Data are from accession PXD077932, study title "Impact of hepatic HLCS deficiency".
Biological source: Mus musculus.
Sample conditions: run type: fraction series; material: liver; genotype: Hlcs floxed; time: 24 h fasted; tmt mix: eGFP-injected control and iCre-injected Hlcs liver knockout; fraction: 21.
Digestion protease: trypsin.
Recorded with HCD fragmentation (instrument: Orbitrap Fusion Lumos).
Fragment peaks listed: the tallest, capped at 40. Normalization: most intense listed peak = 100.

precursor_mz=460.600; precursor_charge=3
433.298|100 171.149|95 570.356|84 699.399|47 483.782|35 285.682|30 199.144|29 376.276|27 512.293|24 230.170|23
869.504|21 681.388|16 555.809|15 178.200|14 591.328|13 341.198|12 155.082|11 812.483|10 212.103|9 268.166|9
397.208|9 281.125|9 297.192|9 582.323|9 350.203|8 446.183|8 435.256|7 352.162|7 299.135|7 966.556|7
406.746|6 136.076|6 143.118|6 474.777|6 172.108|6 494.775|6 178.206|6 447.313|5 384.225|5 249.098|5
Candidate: VVASGPGLEHGK[TMT6plex]
P(correct): 99%
Mods: a TMT 6/10/11-plex tag on K12
Elemental formula: C58[13C]4H103N16[15N]O18
Monoisotopic mass: 1378.7772 Da
Share of listed intensity explained: 88%
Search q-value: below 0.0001
From protein: Filamin-B (Flnb, Q80X90)
Precursor neutral mass: 1378.778 Da
Residues the ladder does not order: none
Ions assigned: internal GP at 155.082; a2 at 171.149; b2 at 199.144; internal GPG at 212.103; whole tag at 230.170; internal PGL at 268.166; y3++ at 285.682; internal SGPG at 299.135; y4-H2O++ at 341.198; y4++ at 350.203; y1 at 376.276; internal PGLE at 397.208; y5++ at 406.746; y2 at 433.298; y6++ at 435.256; y7-H2O++ at 474.777; y7++ at 483.782; y8++ at 512.293; y9++ at 555.809; y3 at 570.356; y10-H2O++ at 582.323; y10++ at 591.328; b8 at 681.388; y4 at 699.399; y5 at 812.483; y6 at 869.504; y7 at 966.556